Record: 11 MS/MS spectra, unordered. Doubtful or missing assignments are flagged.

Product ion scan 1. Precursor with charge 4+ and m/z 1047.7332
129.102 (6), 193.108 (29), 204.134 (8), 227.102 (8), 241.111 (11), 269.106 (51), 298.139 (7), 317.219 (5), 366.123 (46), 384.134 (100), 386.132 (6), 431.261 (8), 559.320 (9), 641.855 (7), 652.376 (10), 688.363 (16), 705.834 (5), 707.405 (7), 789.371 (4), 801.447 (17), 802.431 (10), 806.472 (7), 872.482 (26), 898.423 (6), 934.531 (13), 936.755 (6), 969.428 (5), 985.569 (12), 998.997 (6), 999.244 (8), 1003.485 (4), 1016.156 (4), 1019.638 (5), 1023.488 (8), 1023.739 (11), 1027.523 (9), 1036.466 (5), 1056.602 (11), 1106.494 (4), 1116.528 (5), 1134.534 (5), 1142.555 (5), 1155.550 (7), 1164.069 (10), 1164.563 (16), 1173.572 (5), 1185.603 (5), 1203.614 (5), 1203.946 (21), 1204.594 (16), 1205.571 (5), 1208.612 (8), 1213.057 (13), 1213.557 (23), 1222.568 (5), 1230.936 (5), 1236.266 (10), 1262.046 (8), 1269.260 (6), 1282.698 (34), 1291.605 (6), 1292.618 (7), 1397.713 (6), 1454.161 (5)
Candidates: no reliable match

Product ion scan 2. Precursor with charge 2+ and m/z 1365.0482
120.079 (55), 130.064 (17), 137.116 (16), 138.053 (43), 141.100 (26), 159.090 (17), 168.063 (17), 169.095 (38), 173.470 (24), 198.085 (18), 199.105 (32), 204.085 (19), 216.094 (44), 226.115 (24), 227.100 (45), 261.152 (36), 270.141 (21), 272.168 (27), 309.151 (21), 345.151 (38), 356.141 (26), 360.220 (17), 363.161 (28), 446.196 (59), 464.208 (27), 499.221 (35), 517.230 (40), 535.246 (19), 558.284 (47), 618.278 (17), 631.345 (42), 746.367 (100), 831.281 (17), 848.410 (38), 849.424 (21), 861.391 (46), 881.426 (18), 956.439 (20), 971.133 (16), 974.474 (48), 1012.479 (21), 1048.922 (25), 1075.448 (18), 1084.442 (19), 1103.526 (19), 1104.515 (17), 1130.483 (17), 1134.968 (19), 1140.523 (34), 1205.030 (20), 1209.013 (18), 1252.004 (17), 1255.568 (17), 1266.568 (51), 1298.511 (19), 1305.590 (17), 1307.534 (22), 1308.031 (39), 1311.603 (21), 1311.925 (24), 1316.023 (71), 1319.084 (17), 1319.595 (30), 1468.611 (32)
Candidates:
1. NTFTAWS[Phospho]DEESDYEIDDRDVNK [fairly high, 85%]
2. NTFTAWSDEES[Phospho]DYEIDDRDVNK [very low, 10%]
These differ only in where the modification sits.
Assigned peaks for the first candidate: y2 261.152, y3 360.220, y5 631.345, y6 746.367, y7 861.391, y8 974.474, y9 1103.526, y10 1266.568, y12 1468.611, y21++ 1308.031, b2 216.094, b3 363.161, b4 464.208, b5 535.246, y17-H3PO4++ 1048.922, y18-H3PO4++ 1084.442, y19-H3PO4++ 1134.968, b2-H2O 198.085, b3-H2O 345.151, b4-H2O 446.196, b5-H2O 517.230, p-H3PO4++ 1316.023, imm F 120.079, imm W 159.090, y9 13C 1104.515

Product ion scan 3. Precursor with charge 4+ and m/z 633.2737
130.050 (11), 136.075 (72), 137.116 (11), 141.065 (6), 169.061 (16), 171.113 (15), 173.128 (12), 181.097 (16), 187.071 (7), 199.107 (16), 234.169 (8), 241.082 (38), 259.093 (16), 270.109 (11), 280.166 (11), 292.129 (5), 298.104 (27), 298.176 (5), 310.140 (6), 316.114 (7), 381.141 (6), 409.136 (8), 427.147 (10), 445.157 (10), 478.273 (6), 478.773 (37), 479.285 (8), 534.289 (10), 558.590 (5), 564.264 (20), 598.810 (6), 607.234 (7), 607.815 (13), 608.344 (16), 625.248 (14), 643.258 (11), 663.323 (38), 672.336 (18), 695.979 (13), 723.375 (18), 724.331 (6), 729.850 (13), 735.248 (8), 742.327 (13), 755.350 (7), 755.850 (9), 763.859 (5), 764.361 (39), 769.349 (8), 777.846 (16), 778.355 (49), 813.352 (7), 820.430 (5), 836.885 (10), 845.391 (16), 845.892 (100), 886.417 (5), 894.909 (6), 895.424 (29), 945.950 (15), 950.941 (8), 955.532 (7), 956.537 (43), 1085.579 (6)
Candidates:
1. EGEEPTVYS[Phospho]DEEEPK[Label:13C(6)15N(2)]DESAR[Label:13C(6)15N(4)]K[Label:13C(6)15N(2)] [high, 99%]
Assigned peaks: y5 608.344, y6 723.375, y8 956.537, y8++ 478.773, y9 1085.579, y10++ 607.815, y11++ 672.336, y12++ 729.850, y13++ 813.352, y17+++ 695.979, b2 187.071, b3 316.114, b4 445.157, b6 643.258, b7 742.327, y1-H2O 137.116, y9-H2O++ 534.289, y10-H2O++ 598.810, y13-H3PO4++ 764.361, y14-H3PO4++ 845.892, y15-H3PO4++ 895.424, y16-H3PO4++ 945.950, b2-H2O 169.061, b3-H2O 298.104, b4-H2O 427.147, b6-H2O 625.248, int. PT-CO 171.113, int. PT-H2O 181.097, int. PT 199.107, int. PK[Label:13C(6)15N(2)] 234.169, int. EE-H2O 241.082, int. EE 259.093, int. PTV-H2O 280.166, int. PTV 298.176, imm Y 136.075

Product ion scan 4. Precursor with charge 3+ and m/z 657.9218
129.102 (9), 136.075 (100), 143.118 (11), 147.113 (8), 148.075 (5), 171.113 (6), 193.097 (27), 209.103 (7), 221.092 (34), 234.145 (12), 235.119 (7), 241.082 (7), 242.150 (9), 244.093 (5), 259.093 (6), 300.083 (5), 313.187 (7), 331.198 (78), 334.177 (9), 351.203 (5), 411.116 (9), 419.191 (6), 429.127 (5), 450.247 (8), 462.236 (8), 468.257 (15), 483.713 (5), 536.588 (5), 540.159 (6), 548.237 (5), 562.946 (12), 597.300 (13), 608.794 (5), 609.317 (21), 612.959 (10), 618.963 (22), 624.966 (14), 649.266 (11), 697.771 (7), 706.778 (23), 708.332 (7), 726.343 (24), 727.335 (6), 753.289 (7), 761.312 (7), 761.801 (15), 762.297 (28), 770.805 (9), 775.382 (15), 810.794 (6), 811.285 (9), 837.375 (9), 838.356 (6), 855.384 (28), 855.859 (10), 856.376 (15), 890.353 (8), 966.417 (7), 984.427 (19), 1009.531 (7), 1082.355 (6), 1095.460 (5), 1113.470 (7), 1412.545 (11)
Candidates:
1. YGLQDS[Phospho]DEEEEEHPSK [high, 99%]
Assigned peaks: y1 147.113, y2 234.145, y3 331.198, y4 468.257, y5 597.300, y6 726.343, y7 855.384, y8 984.427, y9 1113.470, b2 221.092, b3 334.177, b4 462.236, y1-H2O 129.102, y3-H2O 313.187, y4-H2O 450.247, y6-H2O 708.332, y7-H2O 837.375, y7-NH3 838.356, y7-H2O++ 419.191, y8-H2O 966.417, y8-H2O++ 483.713, y9-H2O 1095.460, y9-H2O++ 548.237, y11-H3PO4++ 649.266, y12-H3PO4 1412.545, y12-H3PO4++ 706.778, y13-H3PO4++ 770.805, y13-H2O++ 810.794, y13-NH3++ 811.285, y15-H3PO4++ 855.859, b7-H3PO4 761.312, b8-H3PO4 890.353, a2 193.097, int. GL-CO 143.118, int. GL 171.113, int. HP 235.119, int. EE-H2O 241.082, int. LQ 242.150, int. QD 244.093, int. EE 259.093, imm Y 136.075, y6 13C 727.335, y7 13C 856.376

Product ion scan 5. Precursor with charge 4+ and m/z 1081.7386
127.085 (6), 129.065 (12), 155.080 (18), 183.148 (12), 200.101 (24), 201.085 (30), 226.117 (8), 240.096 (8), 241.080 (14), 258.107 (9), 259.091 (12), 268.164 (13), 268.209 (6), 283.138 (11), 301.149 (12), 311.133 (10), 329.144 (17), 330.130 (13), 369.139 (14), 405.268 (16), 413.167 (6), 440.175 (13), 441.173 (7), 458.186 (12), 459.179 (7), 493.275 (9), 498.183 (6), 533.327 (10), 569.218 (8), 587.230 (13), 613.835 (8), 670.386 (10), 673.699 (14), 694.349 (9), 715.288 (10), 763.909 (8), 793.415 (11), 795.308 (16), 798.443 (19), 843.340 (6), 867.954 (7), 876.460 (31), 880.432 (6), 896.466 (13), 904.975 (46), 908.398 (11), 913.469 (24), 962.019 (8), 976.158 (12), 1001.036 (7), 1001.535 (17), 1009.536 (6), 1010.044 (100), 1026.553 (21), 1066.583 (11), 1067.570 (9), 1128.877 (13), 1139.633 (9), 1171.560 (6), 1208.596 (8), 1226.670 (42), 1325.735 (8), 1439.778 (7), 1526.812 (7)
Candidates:
1. GAAEEEQQDSGS[Phospho]EPR[Label:13C(6)15N(4)]GDEDDIPLGPQSNVSLLDQHQHLK[Label:13C(6)15N(2)] [low, 50%]
2. GAAEEEQQDS[Phospho]GSEPR[Label:13C(6)15N(4)]GDEDDIPLGPQSNVSLLDQHQHLK[Label:13C(6)15N(2)] [low, 45%]
These differ only in where the modification sits.
Assigned peaks for the first candidate: y2 268.209, y3 405.268, y4 533.327, y5 670.386, y6 798.443, y7 913.469, y8 1026.553, y9 1139.633, y10 1226.670, y10++ 613.835, y11 1325.735, y12 1439.778, y13 1526.812, y13++ 763.909, y15++ 876.460, y16++ 904.975, y18++ 1010.044, y18+++ 673.699, y19++ 1066.583, y26+++ 976.158, b2 129.065, b3 200.101, b4 329.144, b5 458.186, b6 587.230, b7 715.288, b8 843.340, y8-NH3 1009.536, y15-NH3++ 867.954, y18-H2O++ 1001.036, y18-NH3++ 1001.535, b4-H2O 311.133, b5-H2O 440.175, b6-H2O 569.218, a4 301.149, int. GP-CO 127.085, int. GP 155.080, int. AE 201.085, int. PQ 226.117, int. EQ-H2O 240.096, int. EE-H2O 241.080, int. EQ 258.107, int. EE 259.091, int. PLG 268.164, int. GPQ 283.138, int. AEE 330.130, int. QQDS 459.179, int. PLGPQ 493.275, b5-H2O 13C 441.173

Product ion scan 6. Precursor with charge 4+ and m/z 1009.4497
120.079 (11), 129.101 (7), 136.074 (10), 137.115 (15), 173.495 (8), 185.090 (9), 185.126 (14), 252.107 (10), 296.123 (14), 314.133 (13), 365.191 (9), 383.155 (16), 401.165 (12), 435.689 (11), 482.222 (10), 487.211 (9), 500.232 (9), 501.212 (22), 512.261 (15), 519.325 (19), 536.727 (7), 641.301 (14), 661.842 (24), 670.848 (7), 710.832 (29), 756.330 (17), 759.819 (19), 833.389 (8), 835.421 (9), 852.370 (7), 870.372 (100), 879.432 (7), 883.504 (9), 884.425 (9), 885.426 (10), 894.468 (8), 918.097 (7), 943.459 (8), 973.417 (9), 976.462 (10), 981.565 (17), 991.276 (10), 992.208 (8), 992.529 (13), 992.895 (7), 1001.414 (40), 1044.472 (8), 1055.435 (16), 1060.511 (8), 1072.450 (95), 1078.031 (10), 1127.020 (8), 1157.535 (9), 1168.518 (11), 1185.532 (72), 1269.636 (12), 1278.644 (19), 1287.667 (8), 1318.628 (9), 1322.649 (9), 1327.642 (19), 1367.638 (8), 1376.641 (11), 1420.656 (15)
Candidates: no reliable match

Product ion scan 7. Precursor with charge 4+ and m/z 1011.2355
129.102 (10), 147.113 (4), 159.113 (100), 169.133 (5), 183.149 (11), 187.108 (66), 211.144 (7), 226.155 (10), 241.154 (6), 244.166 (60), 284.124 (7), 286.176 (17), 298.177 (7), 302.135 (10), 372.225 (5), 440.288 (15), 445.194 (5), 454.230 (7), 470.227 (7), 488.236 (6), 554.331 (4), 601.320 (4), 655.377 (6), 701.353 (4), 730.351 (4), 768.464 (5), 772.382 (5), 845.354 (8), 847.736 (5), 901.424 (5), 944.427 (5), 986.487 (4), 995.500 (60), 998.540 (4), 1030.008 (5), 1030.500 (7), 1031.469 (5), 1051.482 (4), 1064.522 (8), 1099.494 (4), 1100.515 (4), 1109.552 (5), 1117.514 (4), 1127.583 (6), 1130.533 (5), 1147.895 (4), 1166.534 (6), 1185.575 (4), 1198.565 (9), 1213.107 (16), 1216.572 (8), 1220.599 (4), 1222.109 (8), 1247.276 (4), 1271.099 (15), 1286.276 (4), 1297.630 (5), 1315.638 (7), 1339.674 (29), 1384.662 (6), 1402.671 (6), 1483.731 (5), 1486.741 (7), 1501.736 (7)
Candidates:
1. SVVSDLEADDVKGSVPLSSS[Phospho]PPATHFPDETEITNPVPK [fairly high, 85%]
2. SVVSDLEADDVKGSVPLS[Phospho]SSPPATHFPDETEITNPVPK [very low, 5%]
These differ only in where the modification sits.
Assigned peaks for the first candidate: y1 147.113, y2 244.166, y4 440.288, y5 554.331, y6 655.377, y7 768.464, y12 1339.674, y13 1486.741, y18++ 995.500, y23++ 1271.099, y23+++ 847.736, y33+++ 1185.575, b2 187.108, b3 286.176, b5 488.236, b6 601.320, b11 1130.533, b13 1315.638, b14 1402.671, b15 1501.736, y1-H2O 129.102, y2-H2O 226.155, y18-H2O++ 986.487, y19-H3PO4++ 1030.008, y23-H3PO4++ 1222.109, b5-H2O 470.227, b13-H2O 1297.630, b14-H2O 1384.662, b15-H2O 1483.731, a2 159.113, int. PL-CO 183.149, int. PL 211.144, int. VSD-H2O 284.124, int. PLS 298.177, int. VSD 302.135, int. VKGS 372.225, int. SDLE 445.194, y19-H3PO4++ 13C 1030.500

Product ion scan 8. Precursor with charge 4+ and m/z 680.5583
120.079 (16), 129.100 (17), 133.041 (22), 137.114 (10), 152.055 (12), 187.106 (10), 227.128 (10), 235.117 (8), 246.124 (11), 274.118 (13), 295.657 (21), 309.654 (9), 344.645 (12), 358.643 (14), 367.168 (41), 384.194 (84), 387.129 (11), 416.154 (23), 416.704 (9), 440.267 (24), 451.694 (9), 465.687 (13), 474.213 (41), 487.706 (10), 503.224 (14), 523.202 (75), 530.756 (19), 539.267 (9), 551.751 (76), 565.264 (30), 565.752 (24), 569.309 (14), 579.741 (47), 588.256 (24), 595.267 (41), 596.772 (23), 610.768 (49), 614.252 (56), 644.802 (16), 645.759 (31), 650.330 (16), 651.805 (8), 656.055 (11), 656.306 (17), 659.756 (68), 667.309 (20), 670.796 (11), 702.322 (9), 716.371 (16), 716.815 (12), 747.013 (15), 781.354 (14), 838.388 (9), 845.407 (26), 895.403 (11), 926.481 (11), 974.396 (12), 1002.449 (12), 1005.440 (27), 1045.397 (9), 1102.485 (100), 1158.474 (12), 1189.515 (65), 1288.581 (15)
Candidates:
1. RSAS[Phospho]PHDVDLC[Carbamidomethyl]LVSPC[Carbamidomethyl]EFEHRK [medium, 70%]
2. RS[Phospho]ASPHDVDLC[Carbamidomethyl]LVSPC[Carbamidomethyl]EFEHRK [very low, 25%]
These differ only in where the modification sits.
Assigned peaks for the first candidate: y3 440.267, y4 569.309, y5 716.371, y6 845.407, y7 1005.440, y7++ 503.224, y8 1102.485, y8++ 551.751, y9 1189.515, y9++ 595.267, y10 1288.581, y10++ 644.802, y12++ 781.354, y14++ 895.403, y16++ 1002.449, b6++ 358.643, b7++ 416.154, b8++ 465.687, b9 1045.397, b9++ 523.202, b10 1158.474, b10++ 579.741, b11++ 659.756, y1-H2O 129.100, b4-H3PO4 384.194, b6-H3PO4++ 309.654, b7-H3PO4++ 367.168, b8-H3PO4++ 416.704, b9-H3PO4++ 474.213, b10-H3PO4++ 530.756, b11-H3PO4++ 610.768, b12-H3PO4++ 667.309, p-H3PO4++++ 656.055, int. VS 187.106, int. PH 235.117, int. LC[Carbamidomethyl]-CO 246.124, int. LC[Carbamidomethyl] 274.118, int. PC[Carbamidomethyl]E 387.129, imm F 120.079, imm C(cam) 133.041, p-H3PO4++++ 13C 656.306

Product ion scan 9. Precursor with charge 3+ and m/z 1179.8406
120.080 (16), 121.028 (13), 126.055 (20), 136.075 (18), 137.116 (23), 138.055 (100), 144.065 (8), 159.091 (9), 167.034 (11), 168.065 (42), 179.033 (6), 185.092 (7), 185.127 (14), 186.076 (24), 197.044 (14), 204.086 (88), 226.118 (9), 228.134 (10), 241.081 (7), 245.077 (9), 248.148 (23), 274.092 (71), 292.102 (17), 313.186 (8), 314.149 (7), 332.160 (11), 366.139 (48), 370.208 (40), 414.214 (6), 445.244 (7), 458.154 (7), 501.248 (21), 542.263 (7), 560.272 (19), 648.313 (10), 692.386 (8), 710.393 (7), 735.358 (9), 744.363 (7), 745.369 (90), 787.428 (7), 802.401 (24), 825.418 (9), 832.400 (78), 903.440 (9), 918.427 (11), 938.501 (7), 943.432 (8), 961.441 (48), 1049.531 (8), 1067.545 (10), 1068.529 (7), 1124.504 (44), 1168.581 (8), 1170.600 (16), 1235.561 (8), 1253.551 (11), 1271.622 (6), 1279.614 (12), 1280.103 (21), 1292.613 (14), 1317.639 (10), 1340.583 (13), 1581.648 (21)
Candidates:
1. EK[Label:13C(6)15N(2)]PSFIDLETFNAGSDVGS[Phospho]DSEYESPFMGGAR[Label:13C(6)15N(4)] [medium, 75%]
2. EK[Label:13C(6)15N(2)]PSFIDLETFNAGS[Phospho]DVGSDSEYESPFMGGAR[Label:13C(6)15N(4)] [very low, 15%]
These differ only in where the modification sits.
Assigned peaks for the first candidate: y1 185.127, y3 313.186, y4 370.208, y5 501.248, y6 648.313, y7 745.369, y8 832.400, y9 961.441, y10 1124.504, y11 1253.551, y12 1340.583, b6 710.393, b7 825.418, b8 938.501, b9 1067.545, b10 1168.581, y9-H2O 943.432, y15-H3PO4 1581.648, b2-H2O 248.148, b6-H2O 692.386, b9-H2O 1049.531, int. PS 185.092, int. PSF-H2O 314.149, int. PSF 332.160, int. PSFI 445.244, int. PSFID 560.272, imm F 120.080, imm Y 136.075

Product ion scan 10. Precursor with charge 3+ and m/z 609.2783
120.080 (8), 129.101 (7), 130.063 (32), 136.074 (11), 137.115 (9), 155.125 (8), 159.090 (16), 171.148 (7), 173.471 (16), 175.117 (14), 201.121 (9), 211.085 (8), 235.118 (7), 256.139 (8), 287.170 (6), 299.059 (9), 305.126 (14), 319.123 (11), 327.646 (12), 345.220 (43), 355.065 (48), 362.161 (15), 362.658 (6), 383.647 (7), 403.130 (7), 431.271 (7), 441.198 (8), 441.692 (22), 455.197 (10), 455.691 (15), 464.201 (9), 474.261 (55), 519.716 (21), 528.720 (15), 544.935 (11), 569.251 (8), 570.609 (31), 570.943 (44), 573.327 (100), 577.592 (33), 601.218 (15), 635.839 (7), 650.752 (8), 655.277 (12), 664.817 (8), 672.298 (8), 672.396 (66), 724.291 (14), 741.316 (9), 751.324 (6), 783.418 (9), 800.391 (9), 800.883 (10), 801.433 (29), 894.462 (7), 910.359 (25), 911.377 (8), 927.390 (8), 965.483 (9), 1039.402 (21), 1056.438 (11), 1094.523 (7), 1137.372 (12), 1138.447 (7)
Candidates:
1. QGSRQDS[Phospho]WEVVEGLR [fairly high, 90%]
2. QGS[Phospho]RQDSWEVVEGLR [very low, 5%]
These differ only in where the modification sits.
Assigned peaks for the first candidate: y1 175.117, y3 345.220, y4 474.261, y5 573.327, y5++ 287.170, y6 672.396, y7 801.433, b6 672.298, y9-NH3++ 569.251, y14-H3PO4++ 800.391, b6-NH3 655.277, b6-H2O++ 327.646, b8-H3PO4 927.390, b8-H3PO4++ 464.201, b9-H3PO4 1056.438, b9-H3PO4++ 528.720, imm W 159.090, y14-H3PO4++ 13C 800.883

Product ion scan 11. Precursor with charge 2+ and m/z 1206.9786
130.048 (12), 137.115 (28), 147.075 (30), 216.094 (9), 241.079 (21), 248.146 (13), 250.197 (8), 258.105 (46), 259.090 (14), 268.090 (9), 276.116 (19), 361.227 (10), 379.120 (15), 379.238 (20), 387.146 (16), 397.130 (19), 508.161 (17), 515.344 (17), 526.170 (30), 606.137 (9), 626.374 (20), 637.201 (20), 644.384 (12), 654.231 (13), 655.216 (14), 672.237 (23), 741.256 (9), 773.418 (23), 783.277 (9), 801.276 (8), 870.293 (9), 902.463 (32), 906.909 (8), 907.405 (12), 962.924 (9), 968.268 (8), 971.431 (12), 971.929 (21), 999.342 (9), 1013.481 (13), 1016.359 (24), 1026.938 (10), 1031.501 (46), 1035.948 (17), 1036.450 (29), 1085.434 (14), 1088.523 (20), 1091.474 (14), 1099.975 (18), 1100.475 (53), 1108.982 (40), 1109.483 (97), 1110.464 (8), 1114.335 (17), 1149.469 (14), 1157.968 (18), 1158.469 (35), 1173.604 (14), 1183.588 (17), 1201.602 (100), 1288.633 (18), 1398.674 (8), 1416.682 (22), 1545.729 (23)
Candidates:
1. K[Label:13C(6)15N(2)]LEK[Label:13C(6)15N(2)]EEEEGISQES[Phospho]S[Phospho]EEEQ [high, 99%]
Assigned peaks: y1 147.075, y2 276.116, b2 250.197, b3 379.238, b4 515.344, b5 644.384, b6 773.418, b7 902.463, b8 1031.501, b9 1088.523, b10 1201.602, b11 1288.633, b12 1416.682, b13 1545.729, y1-NH3 130.048, y2-H2O 258.105, y2-NH3 259.090, y3-H2O 387.146, y9-H3PO4 1114.335, b3-H2O 361.227, b5-H2O 626.374, b8-H2O 1013.481, b10-H2O 1183.588, b12-H2O 1398.674, a10 1173.604, p-H3PO4++ 1157.968, int. SQ 216.094, p-H3PO4++ 13C 1158.469

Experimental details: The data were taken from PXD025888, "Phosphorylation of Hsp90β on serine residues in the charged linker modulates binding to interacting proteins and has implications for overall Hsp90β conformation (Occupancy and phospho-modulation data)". This sample is of Homo sapiens origin. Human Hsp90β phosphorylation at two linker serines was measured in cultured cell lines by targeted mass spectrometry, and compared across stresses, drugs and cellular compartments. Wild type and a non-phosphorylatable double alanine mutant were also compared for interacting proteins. Recorded on Orbitrap Fusion.